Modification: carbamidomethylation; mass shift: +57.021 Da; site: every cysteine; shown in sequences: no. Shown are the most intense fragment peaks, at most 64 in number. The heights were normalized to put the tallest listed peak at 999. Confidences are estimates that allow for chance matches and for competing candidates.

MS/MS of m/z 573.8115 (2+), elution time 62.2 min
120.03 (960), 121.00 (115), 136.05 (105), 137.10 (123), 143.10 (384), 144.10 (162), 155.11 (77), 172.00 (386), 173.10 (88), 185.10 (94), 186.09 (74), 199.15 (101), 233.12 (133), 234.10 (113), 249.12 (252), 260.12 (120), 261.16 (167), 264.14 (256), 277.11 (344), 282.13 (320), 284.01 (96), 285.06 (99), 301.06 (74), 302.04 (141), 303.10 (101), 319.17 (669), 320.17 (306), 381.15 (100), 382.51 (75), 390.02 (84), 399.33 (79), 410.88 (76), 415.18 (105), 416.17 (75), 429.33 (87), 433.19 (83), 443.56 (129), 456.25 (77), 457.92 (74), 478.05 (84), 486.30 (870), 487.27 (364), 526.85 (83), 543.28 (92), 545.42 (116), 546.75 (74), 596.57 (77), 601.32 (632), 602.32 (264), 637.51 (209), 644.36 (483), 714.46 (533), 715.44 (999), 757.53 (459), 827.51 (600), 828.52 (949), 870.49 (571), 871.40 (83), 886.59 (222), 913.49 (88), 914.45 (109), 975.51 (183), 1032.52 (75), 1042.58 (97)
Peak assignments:
y1 +R[Label:13C(6)15N(4)]	185.10
y2 +P	282.13
y3 +F	429.33
y4 +N	543.28
y5 +T	644.36
y6 +L	757.53
y7 +L	870.49
b2 +FE	277.11
y2-H2O	264.14
b2-NH3	260.12
a2	249.12
y7 13C	871.40
First choice: FELLTNFPR[Label:13C(6)15N(4)] [99%]
Modifications: a heavy SILAC label on R9 | Error: -2.1 ppm | Bonds covered: 7 of 8 | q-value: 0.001 | Order not shown by the fragments: F1-E2

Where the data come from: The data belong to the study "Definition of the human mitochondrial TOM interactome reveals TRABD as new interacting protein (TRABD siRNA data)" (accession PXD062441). This sample is of Homo sapiens origin. The sample: strain: HEK293 Flp-In T-REx; material: whole cell lysate; medium: SILAC DMEM high glucose with 10% dialyzed FBS; time: 72 h after siRNA transfection; silac mix: TRABD siRNA versus non-targeting siRNA. Enzyme used for proteolysis: trypsin. These are HCD spectra acquired on Orbitrap Ascend. Fragment tolerance: 0.5 m/z.